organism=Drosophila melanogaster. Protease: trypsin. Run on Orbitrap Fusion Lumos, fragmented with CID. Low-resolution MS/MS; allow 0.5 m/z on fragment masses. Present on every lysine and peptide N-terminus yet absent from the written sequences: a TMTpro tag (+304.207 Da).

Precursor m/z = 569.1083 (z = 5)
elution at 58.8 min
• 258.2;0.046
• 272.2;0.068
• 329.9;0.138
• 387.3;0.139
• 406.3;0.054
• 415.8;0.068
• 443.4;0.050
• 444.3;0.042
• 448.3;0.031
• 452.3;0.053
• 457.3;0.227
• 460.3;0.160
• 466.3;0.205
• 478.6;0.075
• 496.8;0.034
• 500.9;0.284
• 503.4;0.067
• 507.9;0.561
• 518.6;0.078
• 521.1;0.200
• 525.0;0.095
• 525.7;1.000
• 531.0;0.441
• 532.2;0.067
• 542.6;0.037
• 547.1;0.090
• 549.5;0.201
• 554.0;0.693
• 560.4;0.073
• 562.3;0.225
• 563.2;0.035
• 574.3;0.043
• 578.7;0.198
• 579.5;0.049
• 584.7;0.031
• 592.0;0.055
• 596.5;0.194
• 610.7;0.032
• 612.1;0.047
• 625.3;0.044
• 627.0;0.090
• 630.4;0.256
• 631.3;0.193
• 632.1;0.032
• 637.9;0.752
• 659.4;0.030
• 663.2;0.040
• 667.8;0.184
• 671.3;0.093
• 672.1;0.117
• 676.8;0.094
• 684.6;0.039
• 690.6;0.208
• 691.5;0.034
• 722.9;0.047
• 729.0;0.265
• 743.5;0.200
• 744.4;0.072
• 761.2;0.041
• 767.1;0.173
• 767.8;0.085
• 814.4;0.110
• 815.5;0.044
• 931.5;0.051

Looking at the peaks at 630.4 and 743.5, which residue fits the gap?
The interval measures 113.1 and matches leucine or isoleucine (L/I), residue mass 113.1.

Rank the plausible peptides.
  THDDGTPEKPFGHALVAGIDR - 99%

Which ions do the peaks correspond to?
329.9 = b3^2+, 387.3 = b4^2+, 406.3 = b1, 415.8 = b5^2+, 460.3 = y4, 466.3 = b6^2+, 578.7 = y11^2+, 627.0 = y12^2+, 630.4 = y6, 637.9 = y15^3+, 676.8 = b13^3+, 690.6 = y17^3+, 729.0 = y18^3+, 743.5 = y7, 744.4 = y7 isotope, 767.1 = y19^3+, 814.4 = y8, 815.5 = y8 isotope, 931.5 = b6

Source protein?
60S ribosomal protein L27 (RpL27, Q9VBN5), residues 28 to 48.